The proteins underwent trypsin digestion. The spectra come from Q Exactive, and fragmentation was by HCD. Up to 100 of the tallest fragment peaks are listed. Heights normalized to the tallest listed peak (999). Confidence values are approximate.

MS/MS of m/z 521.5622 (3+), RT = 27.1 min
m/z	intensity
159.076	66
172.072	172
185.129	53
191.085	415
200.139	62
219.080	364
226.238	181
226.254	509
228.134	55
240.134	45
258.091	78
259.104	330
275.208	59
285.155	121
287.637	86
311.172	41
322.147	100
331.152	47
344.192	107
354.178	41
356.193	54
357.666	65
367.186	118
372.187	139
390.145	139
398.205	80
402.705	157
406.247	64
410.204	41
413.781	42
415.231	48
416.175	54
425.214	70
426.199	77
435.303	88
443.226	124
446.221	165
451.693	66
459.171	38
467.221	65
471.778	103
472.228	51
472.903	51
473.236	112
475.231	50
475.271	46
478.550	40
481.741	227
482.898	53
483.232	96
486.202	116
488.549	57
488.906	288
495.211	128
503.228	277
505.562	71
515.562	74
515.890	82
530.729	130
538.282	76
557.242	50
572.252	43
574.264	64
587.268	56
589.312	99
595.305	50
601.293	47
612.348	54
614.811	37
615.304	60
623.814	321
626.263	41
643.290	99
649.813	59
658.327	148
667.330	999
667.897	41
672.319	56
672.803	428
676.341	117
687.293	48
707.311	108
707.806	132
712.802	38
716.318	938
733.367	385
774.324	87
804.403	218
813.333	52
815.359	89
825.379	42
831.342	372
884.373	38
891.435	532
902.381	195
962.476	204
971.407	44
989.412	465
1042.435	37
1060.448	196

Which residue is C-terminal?
Lysine, symbol K.

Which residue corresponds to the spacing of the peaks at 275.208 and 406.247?
Subtraction gives 131.039, which matches the residue mass of methionine (M) (131.040).

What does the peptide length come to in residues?
Residue count: 15.

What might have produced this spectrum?
1) MSGNLASAGSNS(+79.97)MKK: 99%

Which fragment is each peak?
internal AS 159.076 | internal GN 172.072 | internal LA 185.129 | a2 191.085 | internal NL-CO 200.139 | b2 219.080 | internal NL 228.134 | b3-H2O 258.091 | internal SGN 259.104 | y2 275.208 | internal GNL 285.155 | internal GNLA 356.193 | y7-H3PO4²⁺ 367.186 | internal SGNL 372.187 | b4 390.145 | y8-H3PO4²⁺ 402.705 | y3 406.247 | y7²⁺ 416.175 | y9-H3PO4²⁺ 446.221 | y8²⁺ 451.693 | a5 475.231 | y4-H3PO4 475.271 | y10-H3PO4²⁺ 481.741 | b5-NH3 486.202 | precursor-H3PO4³⁺ 488.906 | y9²⁺ 495.211 | b5 503.228 | precursor-H2O³⁺ 515.562 | precursor-NH3³⁺ 515.890 | y10²⁺ 530.729 | y11-H3PO4²⁺ 538.282 | b6-NH3 557.242 | b6 574.264 | y11²⁺ 587.268 | y5-H3PO4 589.312 | y12-H3PO4²⁺ 595.305 | y13-H3PO4²⁺ 623.814 | b7-H2O 643.290 | y14-H3PO4²⁺ 667.330 | y13²⁺ 672.803 | y6-H3PO4 676.341 | y5 687.293 | y14-H2O²⁺ 707.311 | y14-NH3²⁺ 707.806 | y14²⁺ 716.318 | y7-H3PO4 733.367 | y6 774.324 | y8-H3PO4 804.403 | y7-H2O 813.333 | y7 831.342 | y8-H2O 884.373 | y9-H3PO4 891.435 | y8 902.381 | y10-H3PO4 962.476 | y9-H2O 971.407 | y9 989.412 | y10-H2O 1042.435 | y10 1060.448

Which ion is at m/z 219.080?
m/z 219.080: b2, the first 2 residues (MS), charge 1+.

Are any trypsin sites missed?
1, located after K14.